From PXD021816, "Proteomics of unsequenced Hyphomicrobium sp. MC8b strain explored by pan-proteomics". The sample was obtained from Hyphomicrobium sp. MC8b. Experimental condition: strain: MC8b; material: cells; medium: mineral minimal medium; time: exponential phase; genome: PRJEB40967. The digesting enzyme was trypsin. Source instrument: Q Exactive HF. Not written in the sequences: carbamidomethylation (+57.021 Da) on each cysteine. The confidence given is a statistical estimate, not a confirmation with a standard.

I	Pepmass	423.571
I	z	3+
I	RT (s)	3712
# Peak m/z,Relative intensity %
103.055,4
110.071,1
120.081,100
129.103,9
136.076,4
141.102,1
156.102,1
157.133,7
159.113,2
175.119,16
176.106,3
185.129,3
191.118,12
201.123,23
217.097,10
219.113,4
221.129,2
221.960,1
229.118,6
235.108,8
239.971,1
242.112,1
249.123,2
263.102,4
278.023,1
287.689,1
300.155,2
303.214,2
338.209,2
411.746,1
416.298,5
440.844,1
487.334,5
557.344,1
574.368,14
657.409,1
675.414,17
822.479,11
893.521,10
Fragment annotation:
120.081 immonium F
157.133 int IA-CO
175.119 y1
185.129 int IA
191.118 int AF-CO
201.123 int DI-CO
219.113 int AF
221.129 int FT-CO
229.118 int DI
235.108 a2
249.123 int FT
263.102 b2
287.689 y5(2+)
300.155 int DIA
303.214 y2
338.209 y6(2+)
411.746 y7(2+)
416.298 y3
487.334 y4
557.344 y5-NH3
574.368 y5
657.409 y6-H2O
675.414 y6
822.479 y7
893.521 y8
Leading candidate: FDIAFTSALKR
Confidence in the match: 0.99
Modifications: none | Formula: C59H93N15O16 | Calculated mass: 1267.6925 Da | Explained intensity: 86% | Bonds covered: 9 of 10 | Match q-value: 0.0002 | Protein: 2,3-bisphosphoglycerate-dependent phosphoglycerate mutase (gpmA, A0A1I7NSU8) | Location: 56-66 | Observed mass: 1267.691 Da | Residues the ladder does not order: F1-D2